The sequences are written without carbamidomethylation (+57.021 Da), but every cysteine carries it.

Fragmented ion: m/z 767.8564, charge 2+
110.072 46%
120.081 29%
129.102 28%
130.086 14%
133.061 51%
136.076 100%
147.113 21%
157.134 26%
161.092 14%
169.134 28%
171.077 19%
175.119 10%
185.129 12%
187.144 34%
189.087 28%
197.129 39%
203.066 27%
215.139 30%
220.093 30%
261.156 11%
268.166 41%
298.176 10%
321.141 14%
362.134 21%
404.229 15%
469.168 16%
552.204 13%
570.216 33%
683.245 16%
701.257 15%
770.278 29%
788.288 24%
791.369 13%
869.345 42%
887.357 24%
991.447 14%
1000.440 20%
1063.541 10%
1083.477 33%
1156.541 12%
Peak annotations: 110.072 is H immonium, 133.061 is y1, 161.092 is internal-TS-CO, 171.077 is internal-TS-H2O, 187.144 is internal-LT-CO, 189.087 is internal-TS, 197.129 is internal-LT-H2O, 203.066 is b2, 215.139 is internal-LT, 220.093 is y2, 321.141 is y3, 469.168 is b4, 552.204 is b5-H2O, 570.216 is b5, 683.245 is b6-H2O, 701.257 is b6, 770.278 is b7-H2O, 788.288 is b7, 869.345 is b8-H2O, 887.357 is b8, 1000.440 is b9, 1083.477 is b10-H2O
First choice: DSEHTMSVLTITSN
Estimated probability: 99%
Monoisotopic mass: 1533.6981 Da
Precursor mass error: +0.1 ppm
Intensity explained: 59%
Cleavages seen: 10 of 13
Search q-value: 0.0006
From protein: Formate acetyltransferase (pflB, Q99WZ7)
Position in protein: 591-604
Protein's organism: Staphylococcus aureus
Neutral mass: 1533.698 Da
Residues the ladder does not order: D1-S2, E3-H4, T10-I11

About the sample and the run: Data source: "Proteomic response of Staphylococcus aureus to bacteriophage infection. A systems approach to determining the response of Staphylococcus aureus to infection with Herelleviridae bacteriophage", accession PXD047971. In terms of species, the sample is from Staphylococcus aureus. Cells were lysed with lysostaphin and deoxycholate, reduced with TCEP, alkylated with chloroacetamide, precipitated with chloroform-methanol, digested with trypsin and desalted on C18. Analysis was by nanoLC reversed-phase C18 on a Q Exactive HF-X with nano-ESI. Experimental condition: strain: SA191REV (sequence type 239); material: cells; medium: LB. The protease here was trypsin.